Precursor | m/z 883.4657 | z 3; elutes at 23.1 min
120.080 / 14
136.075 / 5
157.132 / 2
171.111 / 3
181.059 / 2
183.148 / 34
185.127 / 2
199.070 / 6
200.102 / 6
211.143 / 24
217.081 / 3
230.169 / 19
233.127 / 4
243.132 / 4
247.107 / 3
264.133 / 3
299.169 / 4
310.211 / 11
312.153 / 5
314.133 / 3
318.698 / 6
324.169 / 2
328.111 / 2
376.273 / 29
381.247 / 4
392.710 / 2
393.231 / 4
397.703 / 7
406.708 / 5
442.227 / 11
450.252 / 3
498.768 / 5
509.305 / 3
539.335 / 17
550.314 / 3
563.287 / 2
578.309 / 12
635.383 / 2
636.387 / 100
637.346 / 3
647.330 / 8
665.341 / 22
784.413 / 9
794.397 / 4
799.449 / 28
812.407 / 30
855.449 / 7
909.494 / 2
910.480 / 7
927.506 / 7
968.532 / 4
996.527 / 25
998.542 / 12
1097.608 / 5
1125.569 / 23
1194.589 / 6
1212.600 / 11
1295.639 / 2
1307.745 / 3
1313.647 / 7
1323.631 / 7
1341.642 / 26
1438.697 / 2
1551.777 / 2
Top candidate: (+229.16)-YGQSFALESEPIVAQYPYK(+229.16) - 99%
Mods: a TMT 6/10/11-plex tag on the N-terminus and a TMT 6/10/11-plex tag on K19 | Monoisotopic mass: 2647.3940 Da | Share of listed intensity explained: 90% | Backbone bonds with an ion: 17 of 18 | Order not fixed by the main ion series: A6-L7
Fragment annotation: 636.39 -> y3 | 183.15 -> int. PI-CO | 812.41 -> b5 | 376.27 -> y1 | 799.45 -> y4 | 1341.64 -> b10 | 996.53 -> b7 | 211.14 -> int. PI | 1125.57 -> b8 | 665.34 -> b4 | 230.17 -> whole tag | 539.34 -> y2 | 120.08 -> Imm-F | 998.54 -> y6 | 578.31 -> b3 | 310.21 -> int. PIV | 1212.60 -> b9 | 784.41 -> a5 | 647.33 -> b4-H2O | 1313.65 -> a10 | 1323.63 -> b10-H2O | 910.48 -> y5-NH3 | 927.51 -> y5 | 200.10 -> int. AQ | 318.70 -> y3²⁺ | 1194.59 -> b9-H2O | 199.07 -> int. ES-H2O | 1097.61 -> y7 | 136.08 -> Imm-Y | 393.23 -> b1 | 299.17 -> int. VAQ | 381.25 -> int. PIVA | 243.13 -> int. LE | 794.40 -> b5-H2O | 968.53 -> a7 | 217.08 -> int. ES | 550.31 -> a3 | 171.11 -> int. VA | 1307.75 -> y9 | 637.35 -> a4 | 450.25 -> b2 | 509.31 -> int. PIVAQ | 314.13 -> int. SEP | 157.13 -> int. AL-CO | 185.13 -> int. AL | 1551.78 -> b12 | 1438.70 -> b11

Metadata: They suggest casein labelled with tandem mass tags (TMT) and measured in four runs, possibly as a method or standard test. Peptides were produced with trypsin as the protease. Peptides were fragmented with HCD.